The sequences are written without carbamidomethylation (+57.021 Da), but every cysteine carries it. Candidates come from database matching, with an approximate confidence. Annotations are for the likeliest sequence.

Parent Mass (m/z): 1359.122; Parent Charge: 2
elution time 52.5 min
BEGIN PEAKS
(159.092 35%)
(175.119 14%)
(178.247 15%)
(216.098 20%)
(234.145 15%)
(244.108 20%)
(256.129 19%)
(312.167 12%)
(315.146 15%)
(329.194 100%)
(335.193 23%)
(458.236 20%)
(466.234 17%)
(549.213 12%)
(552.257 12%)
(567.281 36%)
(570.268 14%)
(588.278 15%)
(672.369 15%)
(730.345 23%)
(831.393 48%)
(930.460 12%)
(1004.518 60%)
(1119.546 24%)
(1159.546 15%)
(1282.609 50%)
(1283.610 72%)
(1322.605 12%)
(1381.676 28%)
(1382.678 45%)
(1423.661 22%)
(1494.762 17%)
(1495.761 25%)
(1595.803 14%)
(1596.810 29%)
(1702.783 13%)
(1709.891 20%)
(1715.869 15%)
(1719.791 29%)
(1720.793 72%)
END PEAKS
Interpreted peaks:
immonium W	159.092
y1	175.119
b2	216.098
y3-NH3	312.167
QW internal	315.146
y3	329.194
y4	458.236
b4	549.213
y6	672.369
y9	1004.518
y10	1119.546
y11	1282.609
y11 M+1	1283.610
y12	1381.676
y12 M+1	1382.678
y13	1494.762
y13 M+1	1495.761
y14	1595.803
y14 M+1	1596.810
Interpretation: SQWM[+15.9949]SENELTLVYDGQFTLEPGR at M+1
Assignment confidence: very likely, 85%
Runners-up: another sequence or form - long shot, 15%
Modifications: oxidation on M4; Elemental formula: C119H178N30O41S; Share of listed intensity explained: 57%; Bond coverage: 12 of 22; Observed mass: 2716.229 Da (M+1 peak); Residues the ladder does not order: S1-Q2, W3-M4, S5-L9, G15-F17, T18-L19, P21-G22

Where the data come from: Source species: Prevotella intermedia ATCC 25611 = DSM 20706. Conditions of this sample: strain: ATCC 25611. The peptides come from proteins digested with trypsin. Note that the instrument was Orbitrap Fusion Lumos.